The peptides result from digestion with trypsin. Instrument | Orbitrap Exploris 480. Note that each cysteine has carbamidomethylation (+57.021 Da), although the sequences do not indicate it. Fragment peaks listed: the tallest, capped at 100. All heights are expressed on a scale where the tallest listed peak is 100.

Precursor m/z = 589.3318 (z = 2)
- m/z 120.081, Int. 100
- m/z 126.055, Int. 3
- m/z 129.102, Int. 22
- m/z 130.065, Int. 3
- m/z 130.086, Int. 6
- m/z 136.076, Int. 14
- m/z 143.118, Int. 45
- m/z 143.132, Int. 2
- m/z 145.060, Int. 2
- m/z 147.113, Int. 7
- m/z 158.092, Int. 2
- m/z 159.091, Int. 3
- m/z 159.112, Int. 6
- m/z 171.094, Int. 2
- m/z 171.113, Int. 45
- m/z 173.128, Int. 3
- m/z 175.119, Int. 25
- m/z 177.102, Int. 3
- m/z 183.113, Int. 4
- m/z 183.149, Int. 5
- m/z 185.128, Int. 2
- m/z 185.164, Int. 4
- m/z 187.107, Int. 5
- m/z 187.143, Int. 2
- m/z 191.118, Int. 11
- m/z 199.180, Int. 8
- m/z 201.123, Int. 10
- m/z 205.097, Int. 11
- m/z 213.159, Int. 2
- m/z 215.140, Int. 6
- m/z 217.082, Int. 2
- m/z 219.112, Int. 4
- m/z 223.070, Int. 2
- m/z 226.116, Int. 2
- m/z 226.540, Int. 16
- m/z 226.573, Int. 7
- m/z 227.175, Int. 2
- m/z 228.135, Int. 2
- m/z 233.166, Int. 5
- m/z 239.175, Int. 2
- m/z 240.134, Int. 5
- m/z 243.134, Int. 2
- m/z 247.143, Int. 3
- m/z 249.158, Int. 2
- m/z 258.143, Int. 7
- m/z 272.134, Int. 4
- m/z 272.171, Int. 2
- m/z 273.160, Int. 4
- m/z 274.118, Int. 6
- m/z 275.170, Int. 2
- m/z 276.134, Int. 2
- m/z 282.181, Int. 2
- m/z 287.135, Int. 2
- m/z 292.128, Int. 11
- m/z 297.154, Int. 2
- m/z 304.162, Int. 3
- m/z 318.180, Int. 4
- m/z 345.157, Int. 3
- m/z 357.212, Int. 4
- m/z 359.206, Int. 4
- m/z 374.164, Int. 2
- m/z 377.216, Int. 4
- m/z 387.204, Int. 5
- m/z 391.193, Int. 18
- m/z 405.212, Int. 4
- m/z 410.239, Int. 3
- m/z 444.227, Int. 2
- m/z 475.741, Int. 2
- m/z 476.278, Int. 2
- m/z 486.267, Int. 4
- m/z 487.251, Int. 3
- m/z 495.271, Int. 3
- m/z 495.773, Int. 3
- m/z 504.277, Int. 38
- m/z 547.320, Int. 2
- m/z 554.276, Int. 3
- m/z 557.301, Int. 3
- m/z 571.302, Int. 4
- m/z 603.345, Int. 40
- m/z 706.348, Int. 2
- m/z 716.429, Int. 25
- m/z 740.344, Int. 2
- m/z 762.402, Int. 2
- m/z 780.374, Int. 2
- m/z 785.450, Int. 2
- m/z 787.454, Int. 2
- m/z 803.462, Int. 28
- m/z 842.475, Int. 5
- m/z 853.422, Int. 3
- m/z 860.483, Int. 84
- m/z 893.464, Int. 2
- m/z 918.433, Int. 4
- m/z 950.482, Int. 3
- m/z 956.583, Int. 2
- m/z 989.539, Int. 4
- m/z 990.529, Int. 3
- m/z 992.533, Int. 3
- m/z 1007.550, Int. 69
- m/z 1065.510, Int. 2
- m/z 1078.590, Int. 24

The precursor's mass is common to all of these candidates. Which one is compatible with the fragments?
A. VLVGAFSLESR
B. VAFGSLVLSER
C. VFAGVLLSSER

B, i.e. VAFGSLVLSER.

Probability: 0.99
Peaks accounted for:
mz,ion
120.081,F immonium
143.118,a2
145.060,int. GS
158.092,y1-NH3
171.113,b2
173.128,int. SL-CO
175.119,y1
177.102,int. FG-CO
183.113,int. SL-H2O
185.164,int. LV-CO
191.118,int. AF-CO
201.123,int. SL
205.097,int. FG
213.159,int. LV
217.082,int. SE
219.112,int. AF
240.134,int. GSL-H2O
258.143,int. GSL
274.118,int. FGS-H2O
276.134,int. AFG
287.135,y2-NH3
292.128,int. FGS
304.162,y2
318.180,b3
357.212,int. GSLV
374.164,y3-NH3
391.193,y3
405.212,int. FGSL
444.227,b5-H2O
486.267,y4-H2O
487.251,y4-NH3
495.271,y9-H2O++
495.773,y9-H2O++ iso1
504.277,y4
603.345,y5
716.429,y6
785.450,y7-H2O
803.462,y7
842.475,y8-H2O
860.483,y8
989.539,y9-H2O
990.529,y9-NH3
1007.550,y9
1078.590,y10